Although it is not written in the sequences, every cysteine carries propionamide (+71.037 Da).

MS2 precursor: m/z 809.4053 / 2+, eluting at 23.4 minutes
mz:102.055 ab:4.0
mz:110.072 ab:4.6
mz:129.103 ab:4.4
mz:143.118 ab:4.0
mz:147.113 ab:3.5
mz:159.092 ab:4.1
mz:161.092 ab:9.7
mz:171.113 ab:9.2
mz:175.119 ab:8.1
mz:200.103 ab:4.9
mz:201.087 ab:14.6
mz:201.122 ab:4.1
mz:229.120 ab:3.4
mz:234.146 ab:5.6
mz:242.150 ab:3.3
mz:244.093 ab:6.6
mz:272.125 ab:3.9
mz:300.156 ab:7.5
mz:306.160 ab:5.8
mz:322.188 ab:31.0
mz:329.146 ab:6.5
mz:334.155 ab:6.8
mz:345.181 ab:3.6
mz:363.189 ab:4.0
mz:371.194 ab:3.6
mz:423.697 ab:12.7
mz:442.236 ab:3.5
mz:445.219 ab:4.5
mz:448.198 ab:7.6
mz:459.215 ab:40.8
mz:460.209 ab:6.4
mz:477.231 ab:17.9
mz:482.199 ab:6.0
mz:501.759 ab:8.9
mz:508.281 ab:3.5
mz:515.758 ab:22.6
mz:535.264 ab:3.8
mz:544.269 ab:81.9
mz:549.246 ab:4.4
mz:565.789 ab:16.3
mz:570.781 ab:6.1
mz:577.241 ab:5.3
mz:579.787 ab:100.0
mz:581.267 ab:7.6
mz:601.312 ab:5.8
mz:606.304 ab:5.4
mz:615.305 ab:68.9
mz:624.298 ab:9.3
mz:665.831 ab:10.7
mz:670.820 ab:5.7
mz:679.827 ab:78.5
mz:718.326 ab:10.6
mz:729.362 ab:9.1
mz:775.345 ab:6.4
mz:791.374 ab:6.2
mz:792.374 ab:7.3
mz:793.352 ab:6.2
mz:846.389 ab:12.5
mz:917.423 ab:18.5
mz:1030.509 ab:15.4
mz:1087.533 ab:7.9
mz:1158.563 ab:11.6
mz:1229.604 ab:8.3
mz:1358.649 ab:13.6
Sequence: AGTHDVHGAALGAAEVAA [very high, 99%]
Modifications: none | Molecular formula: C68H108N22O24 | Theoretical neutral mass: 1616.7907 Da | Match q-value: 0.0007 | Neutral mass: 1616.796 Da | Cleavage: one end was not made by the enzyme
Peaks accounted for: 161.092 = y2 | 482.199 = b5 | 581.267 = b6 | 718.326 = b7 | 775.345 = b8 | 846.389 = b9 | 423.697 = b9^2 | 917.423 = b10 | 459.215 = b10^2 | 1030.509 = b11 | 515.758 = b11^2 | 1087.533 = b12 | 544.269 = b12^2 | 1158.563 = b13 | 579.787 = b13^2 | 1229.604 = b14 | 615.305 = b14^2 | 1358.649 = b15 | 679.827 = b15^2 | 729.362 = b16^2 | 242.150 = y3-H2O | 371.194 = y4-H2O | 535.264 = b12-H2O^2 | 570.781 = b13-H2O^2 | 606.304 = b14-H2O^2 | 670.820 = b15-H2O^2 | 143.118 = internal LG-CO | 171.113 = internal LG | 200.103 = internal GAA | 201.087 = internal AE | 201.122 = internal EV-CO | 229.120 = internal EV | 272.125 = internal AAE | 300.156 = internal AEV | 329.146 = internal GAAE | 102.055 = imm. E | 110.072 = imm. H

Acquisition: The enzyme used for digestion was trypsin. MS/MS acquired on Q Exactive.